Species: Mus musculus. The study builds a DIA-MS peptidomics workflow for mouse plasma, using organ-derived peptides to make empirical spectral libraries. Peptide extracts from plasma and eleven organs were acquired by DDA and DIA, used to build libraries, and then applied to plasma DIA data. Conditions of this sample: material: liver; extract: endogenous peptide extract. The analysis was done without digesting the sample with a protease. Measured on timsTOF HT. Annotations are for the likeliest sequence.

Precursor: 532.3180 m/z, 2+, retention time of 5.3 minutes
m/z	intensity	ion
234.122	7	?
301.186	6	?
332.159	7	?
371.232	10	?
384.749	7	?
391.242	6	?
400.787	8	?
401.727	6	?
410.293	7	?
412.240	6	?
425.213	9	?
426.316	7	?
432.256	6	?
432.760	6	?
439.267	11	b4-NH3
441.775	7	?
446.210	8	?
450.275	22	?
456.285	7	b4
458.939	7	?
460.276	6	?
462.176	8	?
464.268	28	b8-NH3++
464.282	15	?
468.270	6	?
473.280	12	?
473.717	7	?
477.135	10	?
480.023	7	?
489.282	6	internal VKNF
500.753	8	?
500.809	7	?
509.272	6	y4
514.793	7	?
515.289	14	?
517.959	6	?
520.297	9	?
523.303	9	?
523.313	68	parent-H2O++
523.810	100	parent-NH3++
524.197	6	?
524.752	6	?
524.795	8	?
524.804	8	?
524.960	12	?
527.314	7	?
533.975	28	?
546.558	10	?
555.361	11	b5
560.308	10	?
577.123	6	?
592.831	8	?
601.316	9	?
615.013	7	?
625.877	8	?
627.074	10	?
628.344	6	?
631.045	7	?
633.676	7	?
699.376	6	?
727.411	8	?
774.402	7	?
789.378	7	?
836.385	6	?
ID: QKKAVKNFT (75%); else anything else (25%)